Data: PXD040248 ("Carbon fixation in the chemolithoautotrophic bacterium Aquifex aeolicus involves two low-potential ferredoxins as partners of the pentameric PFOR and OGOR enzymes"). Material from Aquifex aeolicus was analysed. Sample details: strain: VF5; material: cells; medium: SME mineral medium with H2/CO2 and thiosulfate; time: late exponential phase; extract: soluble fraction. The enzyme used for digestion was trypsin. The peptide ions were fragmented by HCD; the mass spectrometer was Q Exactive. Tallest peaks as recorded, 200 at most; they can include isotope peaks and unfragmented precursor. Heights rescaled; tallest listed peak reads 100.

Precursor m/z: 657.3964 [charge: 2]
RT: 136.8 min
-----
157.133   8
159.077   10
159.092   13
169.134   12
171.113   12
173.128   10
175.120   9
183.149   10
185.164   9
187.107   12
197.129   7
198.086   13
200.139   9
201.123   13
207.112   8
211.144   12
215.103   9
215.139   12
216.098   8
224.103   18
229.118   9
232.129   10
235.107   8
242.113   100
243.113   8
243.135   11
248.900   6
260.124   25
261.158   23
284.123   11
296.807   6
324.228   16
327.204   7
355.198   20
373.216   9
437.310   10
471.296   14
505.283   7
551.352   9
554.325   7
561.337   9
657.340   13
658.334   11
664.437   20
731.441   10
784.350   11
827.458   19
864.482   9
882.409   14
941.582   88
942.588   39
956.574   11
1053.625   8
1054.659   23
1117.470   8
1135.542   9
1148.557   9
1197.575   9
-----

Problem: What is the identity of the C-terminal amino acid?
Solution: K, lysine.

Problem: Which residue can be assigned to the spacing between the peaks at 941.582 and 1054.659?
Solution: The gap amounts to 113.077; the matching residue is leucine or isoleucine (L/I) at residue mass 113.084.

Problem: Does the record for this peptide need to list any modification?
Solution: Yes, as follows: carbamidomethylation on the N-terminus.

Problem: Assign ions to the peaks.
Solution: [(242.113, "b2-18"), (941.582, "y8"), (942.588, "y8 isotope"), (260.124, "b2"), (1054.659, "y9"), (664.437, "int PLLINI"), (355.198, "b3-18"), (324.228, "int IPL"), (471.296, "y8^2+"), (215.139, "int TI"), (211.144, "int IP"), (731.441, "y6"), (183.149, "int IP-28"), (437.310, "int IPLL"), (159.077, "b1"), (232.129, "a2"), (551.352, "int PLLIN"), (373.216, "b3"), (505.283, "y4"), (197.129, "int TI-18")]

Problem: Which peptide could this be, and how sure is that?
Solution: [+57.0215]-TTIPLLINIMK [85%]